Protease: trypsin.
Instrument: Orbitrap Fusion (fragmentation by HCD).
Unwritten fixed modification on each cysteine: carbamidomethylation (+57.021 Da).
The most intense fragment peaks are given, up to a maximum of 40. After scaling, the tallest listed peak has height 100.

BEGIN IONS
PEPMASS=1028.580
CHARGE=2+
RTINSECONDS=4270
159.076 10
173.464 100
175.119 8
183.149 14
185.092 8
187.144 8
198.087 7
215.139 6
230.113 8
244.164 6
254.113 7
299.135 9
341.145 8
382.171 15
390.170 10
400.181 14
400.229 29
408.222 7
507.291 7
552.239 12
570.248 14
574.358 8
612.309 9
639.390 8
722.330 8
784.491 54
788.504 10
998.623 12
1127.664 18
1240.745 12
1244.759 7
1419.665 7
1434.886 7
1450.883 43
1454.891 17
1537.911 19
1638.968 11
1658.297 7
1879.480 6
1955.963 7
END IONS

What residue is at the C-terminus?
Residue: lysine (K).

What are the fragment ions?
- y7, 784.491
- y13, 1450.883
- y14, 1537.911
- y10, 1127.664
- b5-H2O, 400.181
- y9, 998.623
- y11, 1240.745
- y15, 1638.968
- b2, 159.076
- b4-H2O, 299.135
- b3, 230.113
- y5, 574.358

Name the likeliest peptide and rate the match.
1) TGASTTSPIIETLPINTVIK	0.99